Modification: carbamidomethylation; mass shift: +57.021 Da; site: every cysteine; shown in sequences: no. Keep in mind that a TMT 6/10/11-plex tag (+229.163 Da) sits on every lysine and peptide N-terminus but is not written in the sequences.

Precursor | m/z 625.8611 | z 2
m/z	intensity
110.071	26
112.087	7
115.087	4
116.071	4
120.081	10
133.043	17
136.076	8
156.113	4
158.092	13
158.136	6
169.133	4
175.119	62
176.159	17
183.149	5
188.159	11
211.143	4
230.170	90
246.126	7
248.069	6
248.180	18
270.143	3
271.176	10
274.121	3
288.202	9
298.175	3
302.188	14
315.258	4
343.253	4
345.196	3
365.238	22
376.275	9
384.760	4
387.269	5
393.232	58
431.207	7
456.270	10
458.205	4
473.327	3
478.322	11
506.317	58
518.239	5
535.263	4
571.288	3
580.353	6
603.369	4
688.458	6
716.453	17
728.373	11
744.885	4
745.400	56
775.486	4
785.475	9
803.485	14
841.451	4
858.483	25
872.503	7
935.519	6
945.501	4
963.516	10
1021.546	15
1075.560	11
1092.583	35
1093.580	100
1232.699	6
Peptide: YLPLSCLR, 0.99
Chemical formula: C54[13C]4H96N13[15N]O14S; Explained intensity: 63%; Bond coverage: 7 of 7; Protein match: C-1-tetrahydrofolate synthase, cytoplasmic (NEMVEDRAFT_v1g158170, A7RG51); Position in protein: 308-315; Taxon: Nematostella vectensis; Neutral mass: 1249.708 Da; Order not fixed by the main ion series: none
Fragment annotation:
110.071	26	?
112.087	7	imm R-NH3
115.087	4	?
116.071	4	?
120.081	10	?
133.043	17	imm C(cam)
136.076	8	imm Y
156.113	4	?
158.092	13	y1-NH3+
158.136	6	?
169.133	4	?
175.119	62	y1+
176.159	17	?
183.149	5	internal LP-CO
188.159	11	?
211.143	4	internal LP
230.170	90	tag ion
246.126	7	internal CL-CO
248.069	6	internal SC
248.180	18	?
270.143	3	?
271.176	10	y2-NH3+
274.121	3	internal CL
288.202	9	y2+
298.175	3	internal PLS
302.188	14	?
315.258	4	?
343.253	4	?
345.196	3	?
365.238	22	a1+
376.275	9	?
384.760	4	?
387.269	5	?
393.232	58	b1+
431.207	7	y3-NH3+
456.270	10	?
458.205	4	internal PLSC
473.327	3	?
478.322	11	a2+
506.317	58	b2+
518.239	5	y4-NH3+
535.263	4	y4+
571.288	3	internal PLSCL
580.353	6	?
603.369	4	b3+
688.458	6	a4+
716.453	17	b4+
728.373	11	y6-NH3+
744.885	4	?
745.400	56	y6+
775.486	4	a5+
785.475	9	b5-H2O+
803.485	14	b5+
841.451	4	y7-NH3+
858.483	25	y7+
872.503	7	?
935.519	6	a6+
945.501	4	b6-H2O+
963.516	10	b6+
1021.546	15	?
1075.560	11	?
1092.583	35	?
1093.580	100	?
1232.699	6	?

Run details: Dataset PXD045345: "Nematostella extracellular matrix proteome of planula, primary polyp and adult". Species: Nematostella vectensis. Recorded for this sample: material: decellularized mesoglea (extracellular matrix). Digestion of the proteins employed trypsin. The spectra were recorded on Q Exactive.